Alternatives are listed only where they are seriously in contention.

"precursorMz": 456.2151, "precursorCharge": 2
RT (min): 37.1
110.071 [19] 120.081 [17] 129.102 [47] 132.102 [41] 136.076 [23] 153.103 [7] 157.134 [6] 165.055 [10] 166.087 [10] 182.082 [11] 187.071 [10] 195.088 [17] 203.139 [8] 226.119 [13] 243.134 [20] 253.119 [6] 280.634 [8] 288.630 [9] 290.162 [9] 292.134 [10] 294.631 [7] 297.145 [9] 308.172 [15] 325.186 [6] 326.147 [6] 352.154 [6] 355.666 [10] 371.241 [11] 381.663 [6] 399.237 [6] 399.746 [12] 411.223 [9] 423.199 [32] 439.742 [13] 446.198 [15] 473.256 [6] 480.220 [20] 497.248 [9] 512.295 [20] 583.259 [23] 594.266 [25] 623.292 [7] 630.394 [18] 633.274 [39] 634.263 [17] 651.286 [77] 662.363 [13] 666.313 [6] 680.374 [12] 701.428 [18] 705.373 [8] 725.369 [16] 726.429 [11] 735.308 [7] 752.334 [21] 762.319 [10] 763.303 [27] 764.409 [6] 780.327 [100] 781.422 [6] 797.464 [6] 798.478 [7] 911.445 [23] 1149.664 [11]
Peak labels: imm H 110.071; y1 132.102; int(GE) 187.071; b2 195.088; y2-H2O 243.134; b6-H2O^2+ 288.630; b3-H2O 290.162; b3 308.172; b7^2+ 326.147; b8-H2O^2+ 381.663; b4 423.199; b5 480.220; b6 594.266; a7 623.292; b7-H2O 633.274; b7-NH3 634.263; b7 651.286; a8 752.334; b8-H2O 762.319; b8-NH3 763.303; b8 780.327
Top hit: HGIDGNGEL
How sure: very strong, 99%
Modifications: none | Calculated mass: 910.4145 Da | Precursor mass error: +1.3 ppm | Precursor neutral mass: 910.416 Da | Order taken from the database: H1-G2

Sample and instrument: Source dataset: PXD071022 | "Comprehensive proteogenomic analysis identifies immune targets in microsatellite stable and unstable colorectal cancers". The sample originates from Homo sapiens. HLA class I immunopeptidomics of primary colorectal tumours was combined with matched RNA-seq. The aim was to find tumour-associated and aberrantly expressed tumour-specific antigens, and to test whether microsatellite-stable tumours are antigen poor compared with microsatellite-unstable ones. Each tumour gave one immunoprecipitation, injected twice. Experimental condition: material: primary tumor tissue (colon); clinical group: colorectal adenocarcinoma; extract: HLA class I peptides (W6/32 immunoprecipitation). These are peptides measured without any protease digest. Data acquired on Orbitrap Ascend.